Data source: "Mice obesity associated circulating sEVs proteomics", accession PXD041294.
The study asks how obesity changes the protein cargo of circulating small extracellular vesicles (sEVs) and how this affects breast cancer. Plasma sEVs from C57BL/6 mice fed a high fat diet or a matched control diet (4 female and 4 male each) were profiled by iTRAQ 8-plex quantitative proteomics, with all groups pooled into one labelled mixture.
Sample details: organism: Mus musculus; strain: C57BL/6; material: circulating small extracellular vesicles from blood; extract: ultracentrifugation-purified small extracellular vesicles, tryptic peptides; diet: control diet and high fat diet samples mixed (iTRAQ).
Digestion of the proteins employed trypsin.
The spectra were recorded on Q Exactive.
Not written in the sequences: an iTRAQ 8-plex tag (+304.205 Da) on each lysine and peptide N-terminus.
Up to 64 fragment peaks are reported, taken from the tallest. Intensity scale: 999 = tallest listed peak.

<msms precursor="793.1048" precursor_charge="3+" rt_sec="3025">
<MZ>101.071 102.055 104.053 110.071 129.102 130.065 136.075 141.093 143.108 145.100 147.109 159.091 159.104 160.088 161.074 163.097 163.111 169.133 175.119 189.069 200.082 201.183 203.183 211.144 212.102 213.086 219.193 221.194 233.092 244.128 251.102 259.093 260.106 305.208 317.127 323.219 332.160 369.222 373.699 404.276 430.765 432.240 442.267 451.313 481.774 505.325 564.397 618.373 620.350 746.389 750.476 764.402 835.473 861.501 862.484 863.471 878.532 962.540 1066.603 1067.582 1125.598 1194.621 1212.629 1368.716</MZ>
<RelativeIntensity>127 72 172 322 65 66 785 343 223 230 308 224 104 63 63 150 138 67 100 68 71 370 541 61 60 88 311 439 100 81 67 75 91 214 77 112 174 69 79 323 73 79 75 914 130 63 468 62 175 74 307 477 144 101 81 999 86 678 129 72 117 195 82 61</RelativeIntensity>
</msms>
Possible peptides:
1. VTDSGVVYSVGMQWLK, probability 99%
Modifications: only the fixed ones | Molecular formula: C94[13C]14H173N25[15N]2O30S | Mass error: -2.0 ppm | Bonds covered: 14 of 15 | Observed mass: 2376.293 Da
Annotated peaks: 451.313 y1+ +K; 564.397 y2+ +L; 750.476 y3+ +W; 878.532 y4+ +Q; 1066.603 y6+ +GM; 404.276 b1+ +V; 505.325 b2+ +T; 620.350 b3+ +D; 764.402 b5+ +SG; 863.471 b6+ +V; 962.540 b7+ +V; 1125.598 b8+ +Y; 1212.629 b9+ +S; 1368.716 b11+ +VG; 861.501 y4-NH3+; 746.389 b5-H2O+; 1194.621 b9-H2O+; 835.473 a6+; 161.074 internal-GM-CO; 189.069 internal-GM; 233.092 internal-YS-H2O; 244.128 internal-SGV; 251.102 internal-YS; 260.106 internal-MQ; 317.127 internal-GMQ; 101.071 imm. Q; 104.053 imm. M; 136.075 imm. Y; 159.091 imm. W; 305.208 tag ion